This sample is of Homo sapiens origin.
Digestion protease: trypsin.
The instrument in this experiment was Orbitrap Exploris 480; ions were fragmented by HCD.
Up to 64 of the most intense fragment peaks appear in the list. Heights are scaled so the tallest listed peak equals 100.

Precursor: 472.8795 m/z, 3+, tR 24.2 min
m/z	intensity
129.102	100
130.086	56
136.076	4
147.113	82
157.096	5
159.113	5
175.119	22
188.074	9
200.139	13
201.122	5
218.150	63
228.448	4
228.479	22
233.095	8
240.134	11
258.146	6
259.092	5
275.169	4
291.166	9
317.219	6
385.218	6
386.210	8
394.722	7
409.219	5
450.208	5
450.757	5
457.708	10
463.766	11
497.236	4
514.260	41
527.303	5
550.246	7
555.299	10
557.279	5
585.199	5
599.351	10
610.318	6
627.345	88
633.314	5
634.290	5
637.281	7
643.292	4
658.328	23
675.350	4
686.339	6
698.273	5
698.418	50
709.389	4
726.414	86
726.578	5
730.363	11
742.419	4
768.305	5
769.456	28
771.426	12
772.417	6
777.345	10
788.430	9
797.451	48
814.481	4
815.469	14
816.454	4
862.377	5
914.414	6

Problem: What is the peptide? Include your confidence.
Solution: MEELHNQEMQK (99%)

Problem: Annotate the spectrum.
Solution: 129.102 y(1)-H2O, 130.086 y(1)-NH3, 147.113 y(1), 233.095 a(2), 258.146 y(2)-NH3, 275.169 y(2), 457.708 y(7)²⁺, 514.260 y(8)²⁺, 634.290 y(10)-H2O²⁺, 643.292 y(10)²⁺, 777.345 y(6), 914.414 y(7)

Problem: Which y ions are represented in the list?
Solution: y1, y2, y6, y7, y8 and y10.

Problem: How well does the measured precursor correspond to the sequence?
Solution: The calculated m/z equals 472.8797; accordingly, the error equals -0.5 ppm.

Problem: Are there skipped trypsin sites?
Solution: No, none.